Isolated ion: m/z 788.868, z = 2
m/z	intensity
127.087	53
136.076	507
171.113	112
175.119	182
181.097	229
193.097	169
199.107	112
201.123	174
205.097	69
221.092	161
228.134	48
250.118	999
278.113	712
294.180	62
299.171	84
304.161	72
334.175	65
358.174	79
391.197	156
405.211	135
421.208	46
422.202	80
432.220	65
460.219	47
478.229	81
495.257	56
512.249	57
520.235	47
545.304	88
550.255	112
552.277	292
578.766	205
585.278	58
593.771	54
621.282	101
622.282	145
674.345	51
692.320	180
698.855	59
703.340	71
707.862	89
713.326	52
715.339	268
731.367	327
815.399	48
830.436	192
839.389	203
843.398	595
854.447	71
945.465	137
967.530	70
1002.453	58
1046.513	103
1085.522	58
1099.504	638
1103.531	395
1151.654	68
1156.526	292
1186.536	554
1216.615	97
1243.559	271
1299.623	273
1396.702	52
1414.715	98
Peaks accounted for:
- 136.076: imm Y
- 175.119: y1
- 201.123: int(IS)
- 250.118: a2
- 278.113: b2
- 304.161: y2
- 391.197: b3
- 405.211: y3
- 460.219: b4-H2O
- 478.229: b4
- 520.235: y4
- 550.255: y9^2
- 593.771: y10^2
- 621.282: y5
- 692.320: y6
- 839.389: y7
- 1002.453: y8
- 1099.504: y9
- 1186.536: y10
- 1299.623: y11
Rank 1: [+57.0215]-GYISPYFATDTER, moderate
Precursor neutral mass: 1575.721 Da

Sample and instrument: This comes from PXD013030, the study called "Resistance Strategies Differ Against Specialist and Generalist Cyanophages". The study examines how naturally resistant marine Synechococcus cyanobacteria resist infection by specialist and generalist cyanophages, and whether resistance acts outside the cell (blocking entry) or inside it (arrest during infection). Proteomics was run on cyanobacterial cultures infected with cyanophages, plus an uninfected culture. Recorded for this sample: organism: Synechococcus; treatment: cyanophage infection. Cleavage enzyme: trypsin. Spectra from Q Exactive, fragmentation method HCD.